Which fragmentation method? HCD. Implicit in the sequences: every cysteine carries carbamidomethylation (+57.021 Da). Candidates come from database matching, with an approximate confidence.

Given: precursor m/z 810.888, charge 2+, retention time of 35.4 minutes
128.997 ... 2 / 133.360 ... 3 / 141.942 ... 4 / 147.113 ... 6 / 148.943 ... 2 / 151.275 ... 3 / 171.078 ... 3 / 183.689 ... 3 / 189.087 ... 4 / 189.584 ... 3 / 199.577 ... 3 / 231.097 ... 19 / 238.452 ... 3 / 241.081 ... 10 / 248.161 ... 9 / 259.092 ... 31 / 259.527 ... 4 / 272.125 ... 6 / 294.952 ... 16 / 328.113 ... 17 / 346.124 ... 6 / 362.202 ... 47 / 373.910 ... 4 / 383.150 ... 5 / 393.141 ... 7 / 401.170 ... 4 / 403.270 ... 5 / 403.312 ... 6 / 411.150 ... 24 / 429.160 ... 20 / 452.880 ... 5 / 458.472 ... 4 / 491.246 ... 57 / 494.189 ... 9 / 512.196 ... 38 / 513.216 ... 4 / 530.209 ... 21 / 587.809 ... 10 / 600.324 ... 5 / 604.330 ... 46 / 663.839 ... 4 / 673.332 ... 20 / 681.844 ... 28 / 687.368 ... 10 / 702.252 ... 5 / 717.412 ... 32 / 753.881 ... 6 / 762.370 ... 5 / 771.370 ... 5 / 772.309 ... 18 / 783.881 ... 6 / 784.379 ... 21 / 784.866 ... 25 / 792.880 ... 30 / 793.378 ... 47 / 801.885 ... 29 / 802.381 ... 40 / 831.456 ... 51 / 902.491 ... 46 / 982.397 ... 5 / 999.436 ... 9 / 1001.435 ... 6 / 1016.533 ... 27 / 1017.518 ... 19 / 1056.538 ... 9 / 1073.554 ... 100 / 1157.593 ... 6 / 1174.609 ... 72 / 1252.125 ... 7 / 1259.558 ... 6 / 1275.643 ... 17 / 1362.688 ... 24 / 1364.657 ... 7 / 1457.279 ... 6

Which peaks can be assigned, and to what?
ion	m/z
y4	362.20
y5	491.25
y6	604.33
y7	717.41
y8	831.46
y9	902.49
y10	1016.53
y11	1073.55
y12	1174.61
y12++	587.81
y13	1275.64
y14	1362.69
y14++	681.84
b2	259.09
b3	346.12
b12	1259.56
y11-NH3	1056.54
y14-NH3++	673.33
b2-H2O	241.08
b3-H2O	328.11
b4-H2O	429.16
b5-H2O	530.21
b7-NH3	702.25
b8-H2O	772.31
b10-H2O	999.44
a2	231.10
prec-H2O++	801.89
prec-NH3++	802.38
internal ST-H2O	171.08
internal ST	189.09

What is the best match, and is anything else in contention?
EESTTGNANLLEKTGG, probability 99%

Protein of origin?
Nucleolar protein 8 (NOL8, Q76FK4), residues 107 to 122.

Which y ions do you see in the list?
y4, y5, y6, y7, y8, y9, y10, y11, y12, y13 and y14.

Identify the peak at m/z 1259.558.
The signal at m/z 1259.558 corresponds to b12, namely the first 12 residues (EESTTGNANLLE), charge 1+.